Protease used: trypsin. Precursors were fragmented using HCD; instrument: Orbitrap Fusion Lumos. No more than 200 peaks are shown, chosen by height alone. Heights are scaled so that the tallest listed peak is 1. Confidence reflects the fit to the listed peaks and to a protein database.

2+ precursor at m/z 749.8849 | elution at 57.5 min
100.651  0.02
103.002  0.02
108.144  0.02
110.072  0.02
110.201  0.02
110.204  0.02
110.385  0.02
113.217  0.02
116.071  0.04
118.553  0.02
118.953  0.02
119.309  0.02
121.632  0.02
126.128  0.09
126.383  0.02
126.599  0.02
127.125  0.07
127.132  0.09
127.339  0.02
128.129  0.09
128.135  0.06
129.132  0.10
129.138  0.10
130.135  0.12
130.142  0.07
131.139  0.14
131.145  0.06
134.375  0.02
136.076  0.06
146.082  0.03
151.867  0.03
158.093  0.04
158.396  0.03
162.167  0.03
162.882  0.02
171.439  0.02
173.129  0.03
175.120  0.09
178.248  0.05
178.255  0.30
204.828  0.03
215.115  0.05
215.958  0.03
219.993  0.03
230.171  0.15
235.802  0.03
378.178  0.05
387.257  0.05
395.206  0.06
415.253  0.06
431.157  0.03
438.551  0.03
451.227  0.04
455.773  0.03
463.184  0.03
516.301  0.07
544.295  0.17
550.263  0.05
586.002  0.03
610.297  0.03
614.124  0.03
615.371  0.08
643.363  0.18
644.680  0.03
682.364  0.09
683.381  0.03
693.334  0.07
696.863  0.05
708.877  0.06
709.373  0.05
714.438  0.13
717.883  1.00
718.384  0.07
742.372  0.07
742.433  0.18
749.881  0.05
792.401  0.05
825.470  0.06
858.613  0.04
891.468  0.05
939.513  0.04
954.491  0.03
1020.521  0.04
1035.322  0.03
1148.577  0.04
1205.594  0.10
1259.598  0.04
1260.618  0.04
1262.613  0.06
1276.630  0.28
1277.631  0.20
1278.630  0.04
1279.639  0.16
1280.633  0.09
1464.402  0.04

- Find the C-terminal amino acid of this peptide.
  Arginine, R.

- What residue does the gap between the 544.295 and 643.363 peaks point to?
  A gap of 99.068 fits valine (V), residue mass 99.068.

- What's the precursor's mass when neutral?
  Multiplying (m/z − 1.00728) by 2 gives a neutral mass of 1497.755 Da.

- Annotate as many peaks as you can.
  m/z 175.120: y(1)
m/z 395.206: y(3)
m/z 610.297: y(5)
m/z 415.253: b(2)
m/z 544.295: b(3)
m/z 643.363: b(4)
m/z 742.433: b(5)
m/z 158.093: y(1)-17
m/z 215.115: y(2)-17
m/z 378.178: y(3)-17
m/z 693.334: y(6)-64
m/z 792.401: y(7)-64
m/z 891.468: y(8)-64
m/z 1020.521: y(9)-64
m/z 1148.577: y(10)-64
m/z 825.470: b(6)-64
m/z 939.513: b(7)-64
m/z 387.257: a(2)
m/z 516.301: a(3)
m/z 615.371: a(4)
m/z 714.438: a(5)
m/z 717.883: prec-64^2+
m/z 749.881: prec^2+
m/z 136.076: Y immonium
m/z 230.171: intact tag
m/z 126.128: tag reporter
m/z 127.125: tag reporter
m/z 127.132: tag reporter
m/z 128.129: tag reporter
m/z 128.135: tag reporter
m/z 129.132: tag reporter
m/z 129.138: tag reporter
m/z 130.135: tag reporter
m/z 130.142: tag reporter
m/z 131.139: tag reporter
m/z 131.145: tag reporter
m/z 718.384: prec-64^2+ isotope

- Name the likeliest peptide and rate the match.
  (tmt)-GQEVVM(ox)NTYGR
Posterior probability: 0.99
Competing matches: none

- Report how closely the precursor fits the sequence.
  We calculate m/z 749.8797, so the error is +6.9 ppm.

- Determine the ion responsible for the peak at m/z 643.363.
  For m/z 643.363, the assignment is b(4): the first 4 residues (GQEV), charge 1+.

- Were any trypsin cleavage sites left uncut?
  None present.